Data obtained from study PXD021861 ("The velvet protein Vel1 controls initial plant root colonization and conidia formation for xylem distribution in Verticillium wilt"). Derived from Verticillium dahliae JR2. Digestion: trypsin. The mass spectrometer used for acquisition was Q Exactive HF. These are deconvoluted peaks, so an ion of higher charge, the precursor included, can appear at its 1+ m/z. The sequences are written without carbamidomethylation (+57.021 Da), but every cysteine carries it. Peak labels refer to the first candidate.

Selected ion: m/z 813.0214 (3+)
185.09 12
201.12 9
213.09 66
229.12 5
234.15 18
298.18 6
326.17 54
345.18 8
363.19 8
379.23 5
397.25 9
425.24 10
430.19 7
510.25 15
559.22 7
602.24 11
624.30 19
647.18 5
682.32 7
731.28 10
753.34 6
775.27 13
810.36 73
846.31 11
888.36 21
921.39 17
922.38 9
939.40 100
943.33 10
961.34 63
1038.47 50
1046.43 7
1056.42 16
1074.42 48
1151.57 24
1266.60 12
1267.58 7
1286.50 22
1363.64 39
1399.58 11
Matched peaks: {"y2 +SK": 234.15, "y3 +E": 363.19, "y4 +F": 510.25, "y5 +N": 624.30, "y6 +E": 753.34, "y7 +G": 810.36, "y8 +E": 939.40, "y9 +V": 1038.47, "y10 +L": 1151.57, "y11 +D": 1266.60, "y12 +P": 1363.64, "y12++": 682.32, "b4": 430.19, "b6 +GD": 602.24, "b7 +E": 731.28, "b8 +D": 846.31, "b9 +D": 961.34, "b10 +I": 1074.42, "b12 +PD": 1286.50, "b13 +L": 1399.58, "y3-H2O": 345.18, "y8-H2O": 921.39, "y8-NH3": 922.38, "b9-H2O": 943.33, "b10-H2O": 1056.42, "a10": 1046.43, "int(PD-CO)": 185.09, "int(DI-CO)": 201.12, "int(PD)": 213.09, "int(DI)": 229.12, "int(DIP)": 326.17, "int(PDLV)": 425.24}
Peptide call: GEKDGDEDDIPDLVEGENFESK (prob. 0.99)
Mods: none; Chemical formula: C101H153N25O45; Calculated monoisotopic mass: 2436.0452 Da; Mass error: -1.2 ppm; Explained intensity: 91%; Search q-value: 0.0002